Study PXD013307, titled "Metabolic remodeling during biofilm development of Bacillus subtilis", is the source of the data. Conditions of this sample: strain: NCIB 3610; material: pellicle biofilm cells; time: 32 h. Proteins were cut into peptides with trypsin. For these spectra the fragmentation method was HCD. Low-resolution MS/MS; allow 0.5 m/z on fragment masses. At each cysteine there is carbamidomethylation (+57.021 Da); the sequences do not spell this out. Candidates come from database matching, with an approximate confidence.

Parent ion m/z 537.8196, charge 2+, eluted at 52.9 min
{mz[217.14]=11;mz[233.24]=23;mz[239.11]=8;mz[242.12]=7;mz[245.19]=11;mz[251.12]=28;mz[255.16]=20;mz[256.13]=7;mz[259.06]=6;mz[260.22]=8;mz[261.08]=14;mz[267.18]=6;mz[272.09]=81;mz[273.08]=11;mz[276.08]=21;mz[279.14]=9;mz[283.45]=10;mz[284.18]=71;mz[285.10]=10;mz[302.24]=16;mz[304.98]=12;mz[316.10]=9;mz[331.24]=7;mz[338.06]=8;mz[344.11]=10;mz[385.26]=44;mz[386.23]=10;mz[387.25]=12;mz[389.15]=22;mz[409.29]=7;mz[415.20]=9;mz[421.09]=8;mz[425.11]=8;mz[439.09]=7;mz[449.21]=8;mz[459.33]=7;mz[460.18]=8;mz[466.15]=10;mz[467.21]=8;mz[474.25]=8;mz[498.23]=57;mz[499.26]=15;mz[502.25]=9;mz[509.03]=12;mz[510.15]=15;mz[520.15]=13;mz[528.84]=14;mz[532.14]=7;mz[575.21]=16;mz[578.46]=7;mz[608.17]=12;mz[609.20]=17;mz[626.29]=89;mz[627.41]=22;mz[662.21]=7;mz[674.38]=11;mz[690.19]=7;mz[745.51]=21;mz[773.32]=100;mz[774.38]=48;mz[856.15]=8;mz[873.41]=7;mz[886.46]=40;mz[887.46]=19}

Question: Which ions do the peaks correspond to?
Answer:
  272.09 y2 +PR
  385.26 y3 +I
  498.23 y4 +L
  626.29 y5 +Q
  773.32 y6 +F
  387.25 y6^2
  886.46 y7 +L
  302.24 b3 +STL
  449.21 b4 +F
  690.19 b6 +QL
  284.18 b3-18
  421.09 a4
  528.84 parent-18^2
  386.23 y3 M+1
  499.26 y4 M+1
  627.41 y5 M+1
  774.38 y6 M+1
  887.46 y7 M+1

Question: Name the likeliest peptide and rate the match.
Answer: STLFQLIPR 99%

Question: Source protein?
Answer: Uncharacterized ABC transporter ATP-binding protein YfiB (yfiB, P54718), residues 371 to 379.

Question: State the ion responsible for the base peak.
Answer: Peak at m/z 773.32, assigned y6: the last 6 residues (FQLIPR), charge 1+.

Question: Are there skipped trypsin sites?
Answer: Count: 0.

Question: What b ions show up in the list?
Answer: b3, b4 and b6.